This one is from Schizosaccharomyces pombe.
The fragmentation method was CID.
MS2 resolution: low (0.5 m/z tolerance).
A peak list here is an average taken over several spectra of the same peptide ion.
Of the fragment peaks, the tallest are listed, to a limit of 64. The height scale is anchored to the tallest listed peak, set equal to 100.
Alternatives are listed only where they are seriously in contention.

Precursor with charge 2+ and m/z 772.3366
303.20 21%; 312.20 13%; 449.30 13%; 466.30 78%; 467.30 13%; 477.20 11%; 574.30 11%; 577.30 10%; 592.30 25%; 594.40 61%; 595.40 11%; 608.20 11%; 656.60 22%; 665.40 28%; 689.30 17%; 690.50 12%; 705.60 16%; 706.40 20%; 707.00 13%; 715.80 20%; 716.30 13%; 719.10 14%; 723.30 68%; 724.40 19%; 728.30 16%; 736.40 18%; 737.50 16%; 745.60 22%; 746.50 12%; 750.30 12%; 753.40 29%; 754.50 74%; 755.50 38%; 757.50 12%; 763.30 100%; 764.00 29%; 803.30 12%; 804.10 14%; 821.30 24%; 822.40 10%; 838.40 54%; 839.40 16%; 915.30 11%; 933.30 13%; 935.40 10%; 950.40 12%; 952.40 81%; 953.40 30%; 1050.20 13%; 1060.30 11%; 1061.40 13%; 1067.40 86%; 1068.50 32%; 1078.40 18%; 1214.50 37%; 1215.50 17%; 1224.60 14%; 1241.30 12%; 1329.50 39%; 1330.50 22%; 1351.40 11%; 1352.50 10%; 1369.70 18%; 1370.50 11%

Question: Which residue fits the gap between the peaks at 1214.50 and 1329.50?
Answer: Observed 115.00, residue mass 115.03, matched to aspartate (D).

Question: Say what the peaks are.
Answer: 763.30 = p-H2O++ | 1067.40 = y8+ | 952.40 = y7+ | 466.30 = y3+ | 723.30 = y5+ | 594.40 = y4+ | 838.40 = y6+ | 1329.50 = y10+ | 1214.50 = y9+ | 1068.50 = y8+ M+1 | 953.40 = y7+ M+1 | 665.40 = y10++ | 592.30 = b5+ | 821.30 = b7+ | 1330.50 = y10+ M+1 | 303.20 = y2+ | 715.80 = y11++ | 706.40 = b6+ | 724.40 = y5+ M+1 | 1078.40 = b9+ | 1369.70 = b11+ | 689.30 = b6-NH3+ | 1215.50 = y9+ M+1 | 839.40 = y6+ M+1 | 1061.40 = b9-NH3+ | 933.30 = b8-NH3+ | 467.30 = y3+ M+1 | 449.30 = a4+ or y3-NH3+ | 312.20 = b3-H2O+ | 803.30 = b7-H2O+ | 950.40 = b8+ | 1370.50 = b11+ M+1 | 477.20 = b4+ | 574.30 = b5-H2O+ | 595.40 = y4+ M+1 | 577.30 = y4-NH3+ | 935.40 = y7-NH3+ | 822.40 = b7+ M+1

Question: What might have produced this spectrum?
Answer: LTDFDNDEQYQR
Reliability: 99%

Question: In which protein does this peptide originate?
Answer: Membrane glycoprotein spo14 (spo14, Q10659), residues 116 to 127.

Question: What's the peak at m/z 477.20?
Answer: m/z 477.20 is identified as b4+, representing the first 4 residues (LTDF), charge 1+.

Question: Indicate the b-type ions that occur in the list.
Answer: b4, b5, b6, b7, b8, b9 and b11.

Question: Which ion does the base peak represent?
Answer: You are looking at p-H2O++ at m/z 763.30, which corresponds to the whole peptide after loss of water.